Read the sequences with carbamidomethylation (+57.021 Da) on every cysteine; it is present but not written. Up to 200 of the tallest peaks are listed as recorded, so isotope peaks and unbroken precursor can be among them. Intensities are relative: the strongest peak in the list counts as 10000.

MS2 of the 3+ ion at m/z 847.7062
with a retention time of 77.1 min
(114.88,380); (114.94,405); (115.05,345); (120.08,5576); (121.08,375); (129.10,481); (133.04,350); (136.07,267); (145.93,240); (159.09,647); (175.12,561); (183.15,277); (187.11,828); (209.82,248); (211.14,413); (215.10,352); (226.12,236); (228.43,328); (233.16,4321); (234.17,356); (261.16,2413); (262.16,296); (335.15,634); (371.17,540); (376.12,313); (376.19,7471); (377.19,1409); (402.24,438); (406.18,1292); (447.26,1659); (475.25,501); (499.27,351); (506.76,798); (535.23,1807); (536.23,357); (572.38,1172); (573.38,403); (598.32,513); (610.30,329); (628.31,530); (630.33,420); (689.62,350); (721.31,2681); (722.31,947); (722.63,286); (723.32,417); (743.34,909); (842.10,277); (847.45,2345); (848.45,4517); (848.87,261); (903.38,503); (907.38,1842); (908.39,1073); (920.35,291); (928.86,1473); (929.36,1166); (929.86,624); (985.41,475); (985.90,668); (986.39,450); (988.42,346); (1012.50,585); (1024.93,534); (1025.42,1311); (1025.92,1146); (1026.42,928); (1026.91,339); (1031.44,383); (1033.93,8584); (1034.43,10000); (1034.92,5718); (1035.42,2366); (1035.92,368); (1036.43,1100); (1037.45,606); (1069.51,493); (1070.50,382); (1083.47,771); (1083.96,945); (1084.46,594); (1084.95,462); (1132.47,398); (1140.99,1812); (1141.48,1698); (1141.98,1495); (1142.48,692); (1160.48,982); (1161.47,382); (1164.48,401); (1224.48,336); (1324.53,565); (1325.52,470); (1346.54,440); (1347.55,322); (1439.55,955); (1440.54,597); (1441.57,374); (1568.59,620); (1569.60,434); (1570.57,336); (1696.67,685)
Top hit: FLDVPLCKEDCQEWWEACR (prob. 99%)
PTMs: only the fixed ones; Chemical formula: C111H161N29O34S3; Monoisotopic mass: 2540.0923 Da; Share of listed intensity explained: 79%; Cleavages seen: 16 of 18; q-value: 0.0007
Fragment ions: 120.08 -> immonium F; 121.08 -> immonium F+i; 133.04 -> immonium C(cam); 159.09 -> immonium W; 175.12 -> y1; 183.15 -> int. PL-28; 187.11 -> int. DV-28; 211.14 -> int. PL; 215.10 -> int. DV; 233.16 -> a2; 234.17 -> a2+i; 261.16 -> b2; 262.16 -> b2+i; 335.15 -> y2; 371.17 -> int. PLC; 376.19 -> b3; 377.19 -> b3+i; 406.18 -> y3; 447.26 -> a4; 475.25 -> b4; 499.27 -> int. PLCK; 535.23 -> y4; 536.23 -> y4+i; 628.31 -> int. PLCKE; 721.31 -> y5; 722.31 -> y5+i; 723.32 -> y5+2i; 743.34 -> int. PLCKED; 907.38 -> y6; 908.39 -> y6+i; 920.35 -> y13-17(2+); 928.86 -> y13(2+); 929.36 -> y13(2+)+i; 929.86 -> y13(2+)+2i; 985.41 -> y14(2+); 985.90 -> y14(2+)+i; 1024.93 -> y15-18(2+); 1025.42 -> y15-17(2+); 1025.92 -> y15-17(2+)+i; 1026.42 -> y15-17(2+)+2i; 1033.93 -> y15(2+); 1034.43 -> y15(2+)+i; 1034.92 -> y15(2+)+2i; 1035.42 -> y15(2+)+3i; 1083.47 -> y16(2+); 1083.96 -> y16(2+)+i; 1084.46 -> y16(2+)+2i; 1132.47 -> y17-17(2+); 1140.99 -> y17(2+); 1141.48 -> y17(2+)+i; 1141.98 -> y17(2+)+2i; 1142.48 -> y17(2+)+3i; 1164.48 -> y8; 1324.53 -> y9; 1325.52 -> y9+i; 1439.55 -> y10; 1440.54 -> y10+i; 1568.59 -> y11; 1569.60 -> y11+i; 1696.67 -> y12

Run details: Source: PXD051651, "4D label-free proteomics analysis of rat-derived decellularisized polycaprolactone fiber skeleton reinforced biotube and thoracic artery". The sample was prepared from Rattus norvegicus. Recorded for this sample: material: decellularized polycaprolactone fiber reinforced biotube. The proteins were cleaved with trypsin. Acquisition: HCD on Orbitrap Fusion.